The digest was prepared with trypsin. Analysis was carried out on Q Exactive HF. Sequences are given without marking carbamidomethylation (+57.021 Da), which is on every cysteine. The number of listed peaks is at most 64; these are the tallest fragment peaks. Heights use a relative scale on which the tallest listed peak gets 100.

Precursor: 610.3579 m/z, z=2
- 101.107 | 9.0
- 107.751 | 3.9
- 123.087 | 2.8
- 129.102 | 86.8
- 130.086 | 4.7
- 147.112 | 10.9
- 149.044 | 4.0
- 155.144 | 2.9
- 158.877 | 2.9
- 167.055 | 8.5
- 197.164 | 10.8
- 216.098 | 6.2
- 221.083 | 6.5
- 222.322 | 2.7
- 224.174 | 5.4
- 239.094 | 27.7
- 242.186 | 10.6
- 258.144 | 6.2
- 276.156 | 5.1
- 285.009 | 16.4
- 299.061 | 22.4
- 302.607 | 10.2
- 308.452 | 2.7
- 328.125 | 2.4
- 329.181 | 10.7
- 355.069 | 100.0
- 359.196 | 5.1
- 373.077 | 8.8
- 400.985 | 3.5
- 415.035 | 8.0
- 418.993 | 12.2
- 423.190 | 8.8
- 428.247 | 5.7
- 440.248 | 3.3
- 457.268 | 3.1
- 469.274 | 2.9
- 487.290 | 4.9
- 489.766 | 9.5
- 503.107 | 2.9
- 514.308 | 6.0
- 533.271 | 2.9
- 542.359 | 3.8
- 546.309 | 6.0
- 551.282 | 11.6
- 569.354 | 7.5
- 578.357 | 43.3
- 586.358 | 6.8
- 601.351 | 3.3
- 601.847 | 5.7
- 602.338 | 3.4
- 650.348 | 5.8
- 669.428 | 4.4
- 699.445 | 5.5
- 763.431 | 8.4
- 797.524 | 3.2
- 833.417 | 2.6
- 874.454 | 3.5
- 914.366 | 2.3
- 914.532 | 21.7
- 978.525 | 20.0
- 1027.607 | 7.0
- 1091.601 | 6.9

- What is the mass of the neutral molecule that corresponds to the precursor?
  1218.701 Da, from (m/z − 1.00728) × 2.

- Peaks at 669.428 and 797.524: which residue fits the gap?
  The step is 128.096; lysine (K) has residue mass 128.095 and matches it.

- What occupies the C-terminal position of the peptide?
  Lysine (K)

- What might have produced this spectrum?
  KLSQLVKM[+15.9949]EK
Est. probability: 0.99
Other candidates: none close

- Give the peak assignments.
  a1 (101.107), y1-18 (129.102), y1-17 (130.086), y1 (147.112), b2-18 (224.174), b2 (242.186), y2-18 (258.144), y2 (276.156), internal LSQ (329.181), y3 (423.190), internal SQLV (428.247), b4-17 (440.248), y8^2 (489.766), y9-64^2 (514.308), y4-18 (533.271), y9^2 (546.309), y4 (551.282), precursor-64^2 (578.357), precursor-18^2 (601.351), precursor-17^2 (601.847), y5 (650.348), b6 (669.428), y6 (763.431), b7 (797.524), y8-64 (914.532), y8 (978.525), y9-64 (1027.607), y9 (1091.601)

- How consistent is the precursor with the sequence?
  A theoretical m/z of 610.3576 puts the error at +0.5 ppm.

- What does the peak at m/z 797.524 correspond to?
  The ion observed at m/z 797.524 is b7. It represents the first 7 residues (KLSQLVK), charge 1+.